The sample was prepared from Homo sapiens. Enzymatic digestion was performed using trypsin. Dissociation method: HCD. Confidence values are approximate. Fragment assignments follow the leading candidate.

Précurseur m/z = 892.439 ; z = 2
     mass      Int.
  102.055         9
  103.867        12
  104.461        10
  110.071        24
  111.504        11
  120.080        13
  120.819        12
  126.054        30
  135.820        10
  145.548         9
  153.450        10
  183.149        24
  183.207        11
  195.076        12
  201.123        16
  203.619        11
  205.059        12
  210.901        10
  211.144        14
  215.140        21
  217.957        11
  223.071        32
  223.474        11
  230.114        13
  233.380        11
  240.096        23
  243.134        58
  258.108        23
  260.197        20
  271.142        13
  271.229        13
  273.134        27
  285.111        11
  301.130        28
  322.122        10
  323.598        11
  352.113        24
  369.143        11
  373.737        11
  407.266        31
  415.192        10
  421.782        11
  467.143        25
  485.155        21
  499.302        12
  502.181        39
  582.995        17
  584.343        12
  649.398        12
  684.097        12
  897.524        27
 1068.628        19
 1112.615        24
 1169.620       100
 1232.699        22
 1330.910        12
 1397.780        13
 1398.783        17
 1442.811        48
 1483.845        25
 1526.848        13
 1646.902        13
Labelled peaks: y2 +IK 260.197 | y3 +F 407.266 | y5 +EI 649.398 | y7 +FT 897.524 | y9 +SQ 1112.615 | y10 +G 1169.620 | b2 +[Acetyl]-QS 258.108 | b4 +ED 502.181 | b2-H2O 240.096 | b3-H2O 369.143 | b4-NH3 485.155 | a2 230.114 | Imm-E 102.055 | Imm-F 120.080
Sequence: [Acetyl]-QSEDLGSQFTEIFIK - 99%
Monoisotopic mass: 1782.8676 Da
Matched intensity: 31%
Bonds covered: 8 of 14
From protein: General vesicular transport factor p115 (USO1, O60763)
Order taken from the database: Q1-S2, E3-D4, S7-Q8, F9-T10, E11-I12, I14-K15